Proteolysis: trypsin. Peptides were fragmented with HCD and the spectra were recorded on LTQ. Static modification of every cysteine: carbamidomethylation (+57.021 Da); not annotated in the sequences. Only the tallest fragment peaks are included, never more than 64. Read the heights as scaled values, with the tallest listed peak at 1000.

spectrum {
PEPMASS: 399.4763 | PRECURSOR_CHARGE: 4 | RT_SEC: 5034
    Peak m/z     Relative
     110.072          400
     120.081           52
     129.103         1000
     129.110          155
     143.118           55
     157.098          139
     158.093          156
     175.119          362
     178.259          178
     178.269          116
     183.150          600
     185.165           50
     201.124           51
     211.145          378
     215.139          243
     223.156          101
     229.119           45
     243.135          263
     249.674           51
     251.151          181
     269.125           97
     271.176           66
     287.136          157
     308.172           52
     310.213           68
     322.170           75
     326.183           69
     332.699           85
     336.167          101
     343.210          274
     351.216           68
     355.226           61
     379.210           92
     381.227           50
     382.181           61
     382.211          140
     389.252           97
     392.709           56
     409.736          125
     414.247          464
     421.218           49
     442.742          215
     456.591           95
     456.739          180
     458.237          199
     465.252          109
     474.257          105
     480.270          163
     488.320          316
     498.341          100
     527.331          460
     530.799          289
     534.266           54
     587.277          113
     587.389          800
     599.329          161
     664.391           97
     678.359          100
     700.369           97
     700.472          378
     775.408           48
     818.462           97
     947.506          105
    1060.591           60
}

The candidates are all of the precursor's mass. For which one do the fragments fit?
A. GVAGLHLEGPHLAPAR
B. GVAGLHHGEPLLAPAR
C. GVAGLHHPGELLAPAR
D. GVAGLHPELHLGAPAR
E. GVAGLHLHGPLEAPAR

Final answer: A, GVAGLHLEGPHLAPAR.

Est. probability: 99%
Peaks accounted for:
| m/z | ion |
|---|---|
| 110.07 | immonium H |
| 129.10 | a2 |
| 157.10 | b2 |
| 158.09 | y1-17 |
| 175.12 | y1 |
| 215.14 | internal-LE-28 |
| 223.16 | internal-LH-28 |
| 243.14 | internal-LE |
| 251.15 | internal-LH |
| 308.17 | internal-GLH |
| 326.18 | y3-17 |
| 332.70 | y6^2 |
| 343.21 | y3 |
| 379.21 | internal-AGLH |
| 381.23 | y7^2 |
| 409.74 | y8^2 |
| 414.25 | y4 |
| 456.59 | y13^3 |
| 465.25 | y9-18^2 |
| 474.26 | y9^2 |
| 480.27 | y14^3 |
| 527.33 | y5 |
| 530.80 | y10^2 |
| 599.33 | y11^2 |
| 664.39 | y6 |
| 818.46 | y8 |
| 947.51 | y9 |
| 1060.59 | y10 |